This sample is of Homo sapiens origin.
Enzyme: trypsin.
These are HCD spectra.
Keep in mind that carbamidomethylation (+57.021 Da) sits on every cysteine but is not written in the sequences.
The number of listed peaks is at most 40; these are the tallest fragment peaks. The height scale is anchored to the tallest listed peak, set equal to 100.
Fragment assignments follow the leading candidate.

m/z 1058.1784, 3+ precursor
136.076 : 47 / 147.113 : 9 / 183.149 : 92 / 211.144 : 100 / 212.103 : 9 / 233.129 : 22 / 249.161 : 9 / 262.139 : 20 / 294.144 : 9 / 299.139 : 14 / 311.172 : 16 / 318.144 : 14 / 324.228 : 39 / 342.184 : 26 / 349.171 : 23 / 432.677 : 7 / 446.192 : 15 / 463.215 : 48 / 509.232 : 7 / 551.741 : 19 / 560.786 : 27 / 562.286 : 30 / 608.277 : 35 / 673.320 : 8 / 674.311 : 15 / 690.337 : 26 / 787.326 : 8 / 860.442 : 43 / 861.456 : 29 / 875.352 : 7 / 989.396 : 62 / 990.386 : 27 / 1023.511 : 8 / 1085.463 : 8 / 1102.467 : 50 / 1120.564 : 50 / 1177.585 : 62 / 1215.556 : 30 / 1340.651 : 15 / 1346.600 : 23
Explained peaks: 136.076 (imm(Y)) | 147.113 (y(1)) | 183.149 (PI-CO internal) | 211.144 (PI internal) | 212.103 (b(2)) | 262.139 (y(2)) | 294.144 (b(3)-NH3) | 311.172 (b(3)) | 318.144 (YGP internal) | 324.228 (PII internal) | 342.184 (IMP internal) | 349.171 (y(3)) | 446.192 (y(4)-NH3) | 463.215 (y(4)) | 509.232 (b(5)-H2O) | 560.786 (y(10)^2) | 562.286 (y(5)) | 673.320 (y(6)-NH3) | 690.337 (y(6)) | 787.326 (b(7)) | 860.442 (y(8)) | 989.396 (b(9)) | 1023.511 (y(9)) | 1102.467 (b(10)) | 1120.564 (y(10)) | 1177.585 (y(11)) | 1215.556 (b(11)) | 1340.651 (y(12)) | 1346.600 (b(12))
Matches:
* NPVSEMESDIIMPIIYYGPYGLQVNSDK (confident)
Molecular formula: C142H218N32O46S2
Mass error: -0.3 ppm
Backbone bonds with an ion: 18 of 27
Taxon: Homo sapiens
Measured neutral mass: 3171.513 Da
Order not fixed by the main ion series: N1-P2, S4-E7, S8-D9, P13-Y16, G21-L22